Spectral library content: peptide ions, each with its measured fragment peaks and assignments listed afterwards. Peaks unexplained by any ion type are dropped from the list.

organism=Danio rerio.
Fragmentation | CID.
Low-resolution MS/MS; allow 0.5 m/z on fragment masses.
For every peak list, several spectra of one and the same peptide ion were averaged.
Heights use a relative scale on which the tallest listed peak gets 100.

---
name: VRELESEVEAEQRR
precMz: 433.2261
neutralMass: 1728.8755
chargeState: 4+
msms:
- [314.2, 8, "b5²⁺ or y2-NH3"]
- [330.2, 9, "y5²⁺"]
- [368.6, 14, "y9³⁺"]
- [385.2, 2, "b3"]
- [394.8, 13, "y6²⁺"]
- [428.8, 100, "precursor-H2O⁴⁺"]
- [444.2, 36, "y7²⁺"]
- [498.4, 4, "b4"]
- [552.2, 31, "y9²⁺"]
- [627.4, 10, "b5"]
Posterior probability: 99%

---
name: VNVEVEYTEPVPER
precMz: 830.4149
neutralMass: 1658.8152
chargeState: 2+
msms:
- [401.4, 74, "y3"]
- [402.2, 13, "y3 isotope"]
- [597.4, 100, "y5"]
- [598.4, 43, "y5 isotope"]
- [653.4, 11, "b6-NH3"]
- [726.4, 53, "y6"]
- [727.6, 11, "y6 isotope"]
- [815.4, 9, "b7-H2O"]
- [821.4, 25, "precursor-H2O²⁺"]
- [827.4, 21, "y7"]
- [917.4, 17, "b8-NH3"]
- [934.6, 14, "b8"]
- [990.6, 16, "y8"]
- [1045.6, 12, "b9-H2O"]
- [1046.6, 20, "b9-NH3"]
- [1063.6, 34, "b9"]
- [1064.6, 13, "b9 isotope"]
- [1119.6, 21, "y9"]
- [1120.6, 14, "y9 isotope"]
- [1218.6, 11, "y10"]
- [1259.6, 38, "b11"]
- [1260.6, 29, "b11 isotope"]
- [1347.8, 11, "y11"]
Posterior probability: 99%

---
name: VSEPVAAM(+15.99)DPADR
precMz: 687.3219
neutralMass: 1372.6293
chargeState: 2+
msms:
- [395.2, 7, "b4-H2O"]
- [458.2, 41, "y4"]
- [459.2, 11, "y4 isotope"]
- [494.4, 9, "b5-H2O"]
- [512.4, 8, "b5"]
- [529.8, 100, "y10²⁺"]
- [565.4, 15, "b6-H2O"]
- [566.4, 5, "b6-H2O isotope"]
- [573.4, 19, "y5"]
- [574.4, 6, "y5 isotope"]
- [583.4, 7, "b6"]
- [594.4, 8, "y11²⁺"]
- [678.4, 16, "precursor-H2O²⁺"]
- [720.4, 24, "y6"]
- [721.4, 9, "y6 isotope"]
- [791.4, 41, "y7"]
- [792.4, 16, "y7 isotope"]
- [801.4, 9, "b8"]
- [862.4, 42, "y8"]
- [863.4, 20, "y8 isotope"]
- [916.4, 16, "b9"]
- [917.4, 8, "b9 isotope"]
- [961.6, 8, "y9"]
- [1058.6, 39, "y10"]
- [1059.6, 10, "y10 isotope"]
- [1199.6, 6, "b12"]
Posterior probability: 99%

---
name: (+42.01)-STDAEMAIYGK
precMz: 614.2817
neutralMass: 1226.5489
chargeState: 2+
msms:
- [204.0, 18, "y2"]
- [367.2, 100, "y3"]
- [368.2, 26, "y3 isotope"]
- [417.2, 20, "b4"]
- [480.4, 55, "y4"]
- [481.4, 22, "y4 isotope"]
- [546.2, 20, "b5"]
- [549.8, 16, "y10²⁺"]
- [551.4, 31, "y5"]
- [605.4, 42, "precursor-H2O²⁺"]
- [677.4, 17, "b6"]
- [682.4, 23, "y6"]
- [730.4, 14, "b7-H2O"]
- [748.4, 64, "b7"]
- [749.4, 25, "b7 isotope"]
- [811.4, 27, "y7"]
- [861.4, 79, "b8"]
- [862.4, 33, "b8 isotope"]
- [1024.6, 35, "b9"]
- [1025.6, 17, "b9 isotope"]
Posterior probability: 99%

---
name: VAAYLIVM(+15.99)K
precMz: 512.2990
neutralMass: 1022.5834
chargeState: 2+
msms:
- [171.0, 30, "b2"]
- [294.2, 19, "y2"]
- [375.2, 22, "y3-H2O"]
- [393.2, 32, "y3"]
- [405.2, 20, "b4"]
- [503.4, 26, "precursor-H2O²⁺"]
- [506.4, 83, "y4"]
- [507.4, 25, "y4 isotope"]
- [518.4, 26, "b5"]
- [619.4, 83, "y5"]
- [620.4, 30, "y5 isotope"]
- [631.4, 44, "b6"]
- [632.4, 18, "b6 isotope"]
- [730.6, 17, "b7"]
- [782.6, 36, "y6"]
- [783.4, 22, "y6 isotope"]
- [853.6, 100, "y7"]
- [854.6, 50, "y7 isotope"]
- [877.6, 18, "b8"]
Posterior probability: 99%